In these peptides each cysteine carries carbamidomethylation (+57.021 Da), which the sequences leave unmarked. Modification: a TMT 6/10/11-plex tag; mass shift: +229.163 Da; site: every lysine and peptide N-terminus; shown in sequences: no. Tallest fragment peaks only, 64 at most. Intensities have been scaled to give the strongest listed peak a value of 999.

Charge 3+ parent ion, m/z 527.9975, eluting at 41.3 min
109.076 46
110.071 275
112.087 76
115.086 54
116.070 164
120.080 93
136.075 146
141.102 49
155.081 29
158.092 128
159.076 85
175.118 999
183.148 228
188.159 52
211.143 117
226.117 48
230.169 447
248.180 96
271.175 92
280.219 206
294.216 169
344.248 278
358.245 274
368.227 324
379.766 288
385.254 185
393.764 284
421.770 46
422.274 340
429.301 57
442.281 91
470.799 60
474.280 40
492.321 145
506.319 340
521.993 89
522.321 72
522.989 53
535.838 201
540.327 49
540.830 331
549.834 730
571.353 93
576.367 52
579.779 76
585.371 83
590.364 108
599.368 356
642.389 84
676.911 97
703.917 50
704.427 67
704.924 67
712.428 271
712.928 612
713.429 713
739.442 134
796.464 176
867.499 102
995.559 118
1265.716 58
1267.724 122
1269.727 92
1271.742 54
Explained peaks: 175.118 [y1]; 549.834 [b7 2+]; 230.169 [tag ion]; 599.368 [b8 2+]; 506.319 [b6 2+]; 422.274 [b4 2+]; 540.830 [b7-H2O 2+]; 368.227 [y3-NH3]; 393.764 [b3 2+]; 358.245 [b2 2+]; 183.148 [internal PL-CO]; 385.254 [y3]; 796.464 [y8]; 294.216 [b1 2+]; 739.442 [y7]; 158.092 [y1-NH3]; 995.559 [y10]; 211.143 [internal PL]; 590.364 [b8-H2O 2+]; 867.499 [y9]; 571.353 [y5]; 271.175 [y2-NH3]; 521.993 [prec-H2O 3+]; 159.076 [internal AS]; 642.389 [y6]; 112.087 [imm(R-NH3)]; 522.321 [prec-NH3 3+]; 470.799 [b5 2+]; 226.117 [internal AGP]; 155.081 [internal GP]
First choice: KQAGPASVPLR
How sure: near certain, 99%
PTMs: only the fixed ones; Formula: C65[13C]8H126N18[15N]2O18; Calculated monoisotopic mass: 1580.9768 Da; Matched intensity: 58%; Species: Mus musculus; Precursor neutral mass: 1580.971 Da; Order not fixed by the main ion series: P9-L10

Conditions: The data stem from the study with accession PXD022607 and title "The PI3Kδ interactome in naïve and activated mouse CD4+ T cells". Sample origin: Mus musculus. Sample conditions: material: CD4+ T cell blasts; extract: streptavidin affinity purification; mixed: p110δ-AviTag vs control pull-down, unstimulated vs TCR-stimulated. The proteins were cleaved with trypsin. Spectra from Q Exactive Plus, fragmentation method HCD.